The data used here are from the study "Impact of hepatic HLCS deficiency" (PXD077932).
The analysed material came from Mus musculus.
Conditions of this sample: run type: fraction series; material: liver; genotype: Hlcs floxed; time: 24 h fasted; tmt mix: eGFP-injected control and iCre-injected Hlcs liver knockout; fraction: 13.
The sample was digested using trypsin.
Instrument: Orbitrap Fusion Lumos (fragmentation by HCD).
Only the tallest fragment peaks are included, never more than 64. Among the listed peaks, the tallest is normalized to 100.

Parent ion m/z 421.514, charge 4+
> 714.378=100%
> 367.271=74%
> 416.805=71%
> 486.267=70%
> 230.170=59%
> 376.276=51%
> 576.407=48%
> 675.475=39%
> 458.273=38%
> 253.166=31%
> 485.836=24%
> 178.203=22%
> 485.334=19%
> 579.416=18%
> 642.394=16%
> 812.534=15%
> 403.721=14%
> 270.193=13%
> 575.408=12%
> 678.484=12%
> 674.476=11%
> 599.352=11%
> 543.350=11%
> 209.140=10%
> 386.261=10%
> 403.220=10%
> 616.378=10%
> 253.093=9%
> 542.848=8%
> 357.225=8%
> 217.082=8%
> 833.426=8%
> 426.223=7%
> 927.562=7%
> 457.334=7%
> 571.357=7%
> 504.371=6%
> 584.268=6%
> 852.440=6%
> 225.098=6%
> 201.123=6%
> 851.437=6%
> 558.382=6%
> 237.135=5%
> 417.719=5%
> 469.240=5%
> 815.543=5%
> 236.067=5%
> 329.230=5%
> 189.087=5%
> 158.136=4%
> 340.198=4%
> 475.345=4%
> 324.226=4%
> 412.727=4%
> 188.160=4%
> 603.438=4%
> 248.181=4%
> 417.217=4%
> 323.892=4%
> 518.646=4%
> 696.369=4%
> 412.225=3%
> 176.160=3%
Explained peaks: 189.087 is internal SE-CO; 209.140 is internal HV-CO; 217.082 is internal SE; 225.098 is internal DH-CO; 230.170 is whole tag; 237.135 is internal HV; 253.093 is internal DH; 253.166 is b2-NH3+; 270.193 is b2+; 323.892 is y4+++; 324.226 is y4+++ 13C; 329.230 is a3+; 340.198 is b3-NH3+; 357.225 is b3+; 367.271 is y2++; 376.276 is y1+; 416.805 is y3++; 417.217 is b7-H2O++; 426.223 is b7++; 457.334 is internal VK[TMT6plex]; 458.273 is a4+; 469.240 is b4-NH3+; 485.334 is y4++; 486.267 is b4+; 542.848 is y5++; 543.350 is y5++ 13C; 571.357 is a5+; 599.352 is b5+; 696.369 is b6-H2O+; 714.378 is b6+; 833.426 is b7-H2O+; 851.437 is b7+; 852.440 is b7+ 13C
Peptide matches:
1) LRSEIDHVK[TMT6plex]K[TMT6plex]	secure
Calculated monoisotopic mass: 1682.0245 Da | Bonds covered: 8 of 9 | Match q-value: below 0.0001 | Measured neutral mass: 1682.027 Da | Residues whose order the peaks leave open: L1-R2